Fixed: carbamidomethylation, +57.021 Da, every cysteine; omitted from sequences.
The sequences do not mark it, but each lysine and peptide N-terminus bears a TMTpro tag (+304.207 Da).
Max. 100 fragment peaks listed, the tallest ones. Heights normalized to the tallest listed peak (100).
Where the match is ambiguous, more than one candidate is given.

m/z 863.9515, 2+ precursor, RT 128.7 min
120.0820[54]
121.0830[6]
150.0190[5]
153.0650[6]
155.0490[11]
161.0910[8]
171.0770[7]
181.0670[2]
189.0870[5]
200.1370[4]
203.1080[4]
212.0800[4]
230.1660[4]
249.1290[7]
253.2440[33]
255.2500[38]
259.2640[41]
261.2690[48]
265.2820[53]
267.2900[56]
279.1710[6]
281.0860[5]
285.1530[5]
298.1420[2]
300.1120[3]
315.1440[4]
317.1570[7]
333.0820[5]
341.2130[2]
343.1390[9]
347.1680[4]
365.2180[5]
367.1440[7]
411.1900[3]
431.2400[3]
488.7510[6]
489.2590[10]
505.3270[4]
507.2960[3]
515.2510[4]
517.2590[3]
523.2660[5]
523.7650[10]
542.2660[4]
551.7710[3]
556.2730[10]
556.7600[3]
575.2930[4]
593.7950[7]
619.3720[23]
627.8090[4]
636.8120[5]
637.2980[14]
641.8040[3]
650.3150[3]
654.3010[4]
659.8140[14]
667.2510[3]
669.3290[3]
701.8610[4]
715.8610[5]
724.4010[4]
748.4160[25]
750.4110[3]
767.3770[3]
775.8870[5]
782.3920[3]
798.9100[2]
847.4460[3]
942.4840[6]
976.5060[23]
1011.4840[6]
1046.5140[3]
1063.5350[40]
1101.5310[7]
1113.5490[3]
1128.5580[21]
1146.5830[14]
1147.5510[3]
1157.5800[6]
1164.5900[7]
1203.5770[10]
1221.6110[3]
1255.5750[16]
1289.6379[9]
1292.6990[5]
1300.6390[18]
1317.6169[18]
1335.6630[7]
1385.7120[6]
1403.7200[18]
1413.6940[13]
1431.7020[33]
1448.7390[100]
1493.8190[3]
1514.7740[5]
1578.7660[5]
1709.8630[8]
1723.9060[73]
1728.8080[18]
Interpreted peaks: 120.0820 imm F, 279.1710 y2, 505.3270 b2, 619.3720 b3, 748.4160 b4, 847.4460 y8-H2O, 976.5060 b6, 1046.5140 b7-NH3, 1063.5350 b7, 1146.5830 b8-H2O, 1147.5510 b8-NH3, 1164.5900 b8, 1203.5770 b9-H2O, 1221.6110 b9, 1317.6169 b10-H2O, 1335.6630 b10, 1431.7020 b11-NH3, 1448.7390 b11, 1578.7660 b12-NH3
Candidate: SLNENNSTGNIFI
Estimated probability: 99%
PTMs: only the fixed ones
Chemical formula: C68[13C]7H120N18[15N]2O26
Precursor mass error: +1.5 ppm
Bond coverage: 9 of 12
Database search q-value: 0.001
Species: Cricetulus griseus
Measured neutral mass: 1725.888 Da
Specificity: one end was not made by the enzyme

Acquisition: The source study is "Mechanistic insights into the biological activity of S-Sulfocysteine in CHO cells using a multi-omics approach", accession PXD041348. The sample originates from Cricetulus griseus. Sample details: run type: fraction series; strain: CHO-K1 GS; material: cells; extract: tryptic peptides, high pH reversed-phase fraction; fraction: fraction 2. Protease for the digest: trypsin. The experiment used timsTOF Pro as its mass spectrometer.